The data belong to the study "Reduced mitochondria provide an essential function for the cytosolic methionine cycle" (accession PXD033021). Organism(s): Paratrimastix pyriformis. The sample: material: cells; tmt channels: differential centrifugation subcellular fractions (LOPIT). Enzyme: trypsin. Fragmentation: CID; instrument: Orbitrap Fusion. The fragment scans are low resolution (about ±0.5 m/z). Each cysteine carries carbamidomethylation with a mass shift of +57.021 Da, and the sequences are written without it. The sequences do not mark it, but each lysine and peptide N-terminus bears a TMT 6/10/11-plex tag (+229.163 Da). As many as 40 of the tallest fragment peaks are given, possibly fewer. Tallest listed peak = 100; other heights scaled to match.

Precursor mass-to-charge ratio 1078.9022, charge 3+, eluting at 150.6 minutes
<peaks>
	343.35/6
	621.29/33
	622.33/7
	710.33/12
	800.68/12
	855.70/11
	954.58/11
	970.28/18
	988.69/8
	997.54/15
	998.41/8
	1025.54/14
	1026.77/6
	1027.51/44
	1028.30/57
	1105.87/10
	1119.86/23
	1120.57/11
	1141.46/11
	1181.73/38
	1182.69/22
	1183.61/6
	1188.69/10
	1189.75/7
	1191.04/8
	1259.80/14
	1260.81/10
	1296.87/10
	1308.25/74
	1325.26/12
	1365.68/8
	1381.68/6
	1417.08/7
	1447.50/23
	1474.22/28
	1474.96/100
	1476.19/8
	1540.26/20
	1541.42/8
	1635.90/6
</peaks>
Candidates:
#1 LYDSFVAYAPSRPLEDLAPPSELADLR: 99%
Modified residues: only the fixed ones | Precursor error: +1.1 ppm | Explained intensity: 55% | Protein match: Pre-mRNA-processing factor 39 (PAPYR_996, A0ABQ8UTB1) | Taxon: Paratrimastix pyriformis | Precursor neutral mass: 3233.685 Da | Residues the ladder does not order: S4-F5, P10-R12, P13-E15, L17-A18, P19-L23, L26-R27
Interpreted peaks: 343.35 = b1+ | 621.29 = b3+ | 622.33 = b3+ iso1 | 800.68 = b12++ | 855.70 = b5+ | 954.58 = b6+ | 970.28 = b15++ | 988.69 = y18++ | 997.54 = y9+ | 998.41 = y9+ iso1 | 1025.54 = b7+ | 1027.51 = b16++ | 1105.87 = y20++ | 1119.86 = b18++ | 1141.46 = y21++ | 1181.73 = y11+ | 1182.69 = y11+ iso1 | 1188.69 = b8+ | 1189.75 = b8+ iso1 | 1191.04 = y22++ | 1259.80 = b9+ | 1260.81 = b9+ iso1 | 1296.87 = y12+ | 1365.68 = y25++ | 1381.68 = b23++ | 1417.08 = b24++ | 1474.22 = b25++ | 1635.90 = y15+